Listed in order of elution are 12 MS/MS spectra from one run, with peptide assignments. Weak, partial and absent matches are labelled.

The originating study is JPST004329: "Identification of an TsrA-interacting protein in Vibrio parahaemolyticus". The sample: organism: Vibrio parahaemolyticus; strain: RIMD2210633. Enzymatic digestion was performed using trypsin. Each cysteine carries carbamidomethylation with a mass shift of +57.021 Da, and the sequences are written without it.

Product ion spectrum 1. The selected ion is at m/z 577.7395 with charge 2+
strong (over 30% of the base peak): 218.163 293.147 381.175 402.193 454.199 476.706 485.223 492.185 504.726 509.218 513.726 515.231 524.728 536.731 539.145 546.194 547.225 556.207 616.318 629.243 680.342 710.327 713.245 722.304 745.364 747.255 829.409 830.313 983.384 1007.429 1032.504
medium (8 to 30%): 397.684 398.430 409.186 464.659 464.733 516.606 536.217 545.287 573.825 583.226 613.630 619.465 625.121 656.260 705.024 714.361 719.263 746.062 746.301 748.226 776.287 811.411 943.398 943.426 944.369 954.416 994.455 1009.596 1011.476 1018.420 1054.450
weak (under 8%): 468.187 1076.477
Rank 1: M(ox)DM(ox)EAHFNK, tentative
Fragment ions: 539.145 is b4, 545.287 is y4, 616.318 is y5, 745.364 is y6, 747.255 is b6, 830.313 is b7-CH4SO, 943.426 is y8-CH4SO, 1007.429 is y8

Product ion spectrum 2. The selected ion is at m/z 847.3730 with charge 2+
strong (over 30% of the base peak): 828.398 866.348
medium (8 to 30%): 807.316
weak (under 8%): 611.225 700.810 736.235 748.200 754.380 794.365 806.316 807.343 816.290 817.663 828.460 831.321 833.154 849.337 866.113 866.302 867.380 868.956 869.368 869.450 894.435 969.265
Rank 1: no reliable match

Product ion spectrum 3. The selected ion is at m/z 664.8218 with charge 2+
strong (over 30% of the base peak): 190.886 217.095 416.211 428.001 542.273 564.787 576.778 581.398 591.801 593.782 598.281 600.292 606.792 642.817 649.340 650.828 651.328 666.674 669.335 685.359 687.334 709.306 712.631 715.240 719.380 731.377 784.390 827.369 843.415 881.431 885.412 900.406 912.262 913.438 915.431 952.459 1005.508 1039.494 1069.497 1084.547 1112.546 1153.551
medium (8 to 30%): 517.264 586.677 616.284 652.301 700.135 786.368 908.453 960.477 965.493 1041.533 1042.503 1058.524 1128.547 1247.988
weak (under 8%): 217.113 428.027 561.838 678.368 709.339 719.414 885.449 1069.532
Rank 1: no peptide assigned

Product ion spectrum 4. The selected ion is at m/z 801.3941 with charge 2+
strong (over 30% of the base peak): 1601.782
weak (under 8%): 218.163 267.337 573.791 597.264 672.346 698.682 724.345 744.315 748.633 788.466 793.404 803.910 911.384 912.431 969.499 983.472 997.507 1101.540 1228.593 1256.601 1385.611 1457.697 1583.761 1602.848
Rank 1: unidentified

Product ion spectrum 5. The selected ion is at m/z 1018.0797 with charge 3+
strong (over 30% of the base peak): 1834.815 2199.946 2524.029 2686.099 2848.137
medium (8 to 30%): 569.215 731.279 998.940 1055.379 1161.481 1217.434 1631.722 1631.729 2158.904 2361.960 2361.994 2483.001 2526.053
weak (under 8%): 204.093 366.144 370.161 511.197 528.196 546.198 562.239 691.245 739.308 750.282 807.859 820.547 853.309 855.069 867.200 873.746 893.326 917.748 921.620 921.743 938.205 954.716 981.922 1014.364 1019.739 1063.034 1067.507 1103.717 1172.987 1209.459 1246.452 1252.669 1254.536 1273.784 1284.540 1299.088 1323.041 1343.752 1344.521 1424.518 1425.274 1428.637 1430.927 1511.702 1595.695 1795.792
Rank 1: not identified

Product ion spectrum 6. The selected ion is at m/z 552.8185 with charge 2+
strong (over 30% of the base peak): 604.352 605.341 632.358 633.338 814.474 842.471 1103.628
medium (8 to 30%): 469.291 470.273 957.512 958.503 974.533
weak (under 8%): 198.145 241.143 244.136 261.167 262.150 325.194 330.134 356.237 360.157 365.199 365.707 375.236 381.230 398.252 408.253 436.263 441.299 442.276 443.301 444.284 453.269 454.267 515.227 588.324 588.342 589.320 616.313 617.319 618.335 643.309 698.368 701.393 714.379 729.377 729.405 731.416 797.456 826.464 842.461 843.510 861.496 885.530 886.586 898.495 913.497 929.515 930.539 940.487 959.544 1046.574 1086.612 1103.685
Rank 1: not identified

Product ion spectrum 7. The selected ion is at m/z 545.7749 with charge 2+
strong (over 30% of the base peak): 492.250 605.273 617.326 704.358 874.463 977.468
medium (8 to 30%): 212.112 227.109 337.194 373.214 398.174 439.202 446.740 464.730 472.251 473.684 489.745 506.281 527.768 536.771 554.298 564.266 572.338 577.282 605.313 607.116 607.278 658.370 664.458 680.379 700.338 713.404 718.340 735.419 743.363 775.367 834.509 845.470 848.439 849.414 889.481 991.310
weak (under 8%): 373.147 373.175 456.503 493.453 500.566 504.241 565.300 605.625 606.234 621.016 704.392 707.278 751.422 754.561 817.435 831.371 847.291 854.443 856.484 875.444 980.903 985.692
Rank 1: unidentified

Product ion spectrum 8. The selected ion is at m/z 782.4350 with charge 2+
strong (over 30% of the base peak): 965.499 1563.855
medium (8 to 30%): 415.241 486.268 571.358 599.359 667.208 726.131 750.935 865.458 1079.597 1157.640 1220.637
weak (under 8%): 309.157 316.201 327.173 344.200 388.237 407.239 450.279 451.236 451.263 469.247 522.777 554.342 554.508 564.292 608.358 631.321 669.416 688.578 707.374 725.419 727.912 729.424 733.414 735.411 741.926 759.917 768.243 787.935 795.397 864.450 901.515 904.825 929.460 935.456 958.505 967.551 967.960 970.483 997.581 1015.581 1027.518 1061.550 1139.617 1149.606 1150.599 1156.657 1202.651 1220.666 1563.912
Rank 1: unidentified

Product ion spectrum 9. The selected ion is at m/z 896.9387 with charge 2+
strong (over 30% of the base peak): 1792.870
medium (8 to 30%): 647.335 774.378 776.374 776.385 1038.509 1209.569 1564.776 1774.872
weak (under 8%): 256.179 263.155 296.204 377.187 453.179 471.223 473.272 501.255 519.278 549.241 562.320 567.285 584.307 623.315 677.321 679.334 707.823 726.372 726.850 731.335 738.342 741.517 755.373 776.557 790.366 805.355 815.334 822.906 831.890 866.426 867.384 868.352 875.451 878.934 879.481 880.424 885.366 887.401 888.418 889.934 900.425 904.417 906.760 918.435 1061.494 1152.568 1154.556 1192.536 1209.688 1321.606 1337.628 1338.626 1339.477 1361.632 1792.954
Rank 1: IDINQGNYVEQSAVDK, confident
Fragment ions: 471.223 is internal DINQ, 519.278 is y5, 567.285 is b5-NH3, 584.307 is b5, 623.315 is b6-H2O, 647.335 is y6, 738.342 is b7-NH3, 755.373 is b7, 774.378 is y14-NH3++, 776.374 is y7, 831.890 is y15-NH3++, 875.451 is y8, 888.418 is precursor-NH3++, 900.425 is b8-H2O, 918.435 is b8, 1038.509 is y9, 1152.568 is y10, 1192.536 is y11-NH3, 1209.569 is y11, 1337.628 is y12, 1338.626 is y12 isotope, 1361.632 is b12, 1564.776 is y14, 1792.870 is precursor

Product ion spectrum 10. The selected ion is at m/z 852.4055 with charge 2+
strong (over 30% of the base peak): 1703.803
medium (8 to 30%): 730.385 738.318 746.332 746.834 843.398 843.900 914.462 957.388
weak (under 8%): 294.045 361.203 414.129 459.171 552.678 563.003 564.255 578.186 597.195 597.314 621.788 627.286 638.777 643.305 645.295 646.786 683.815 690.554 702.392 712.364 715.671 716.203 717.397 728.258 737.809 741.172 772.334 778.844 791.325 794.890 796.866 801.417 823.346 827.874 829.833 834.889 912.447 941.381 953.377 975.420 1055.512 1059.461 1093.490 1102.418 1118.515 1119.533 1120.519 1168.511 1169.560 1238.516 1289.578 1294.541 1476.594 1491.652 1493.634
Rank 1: not identified

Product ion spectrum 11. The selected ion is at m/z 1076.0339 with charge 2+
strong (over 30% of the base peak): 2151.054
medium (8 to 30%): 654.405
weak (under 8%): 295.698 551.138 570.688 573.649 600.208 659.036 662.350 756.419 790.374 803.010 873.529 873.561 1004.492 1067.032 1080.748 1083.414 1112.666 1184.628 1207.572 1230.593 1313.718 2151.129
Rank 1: MKPIAIPTFINSELTNSDC, tentative
Fragment ions: 654.405 is b6, 1067.032 is precursor-H2O++, 1112.666 is b10, 1313.718 is b12, 2151.054 is precursor

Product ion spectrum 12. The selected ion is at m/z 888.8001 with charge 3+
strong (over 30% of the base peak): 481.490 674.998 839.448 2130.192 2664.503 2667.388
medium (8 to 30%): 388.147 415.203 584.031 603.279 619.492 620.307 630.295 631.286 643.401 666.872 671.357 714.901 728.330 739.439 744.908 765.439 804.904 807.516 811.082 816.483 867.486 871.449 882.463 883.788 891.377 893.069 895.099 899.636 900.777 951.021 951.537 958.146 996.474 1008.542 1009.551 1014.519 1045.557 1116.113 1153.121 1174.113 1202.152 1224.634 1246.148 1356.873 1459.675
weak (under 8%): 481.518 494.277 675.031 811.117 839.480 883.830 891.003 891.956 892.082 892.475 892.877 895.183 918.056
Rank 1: no peptide assigned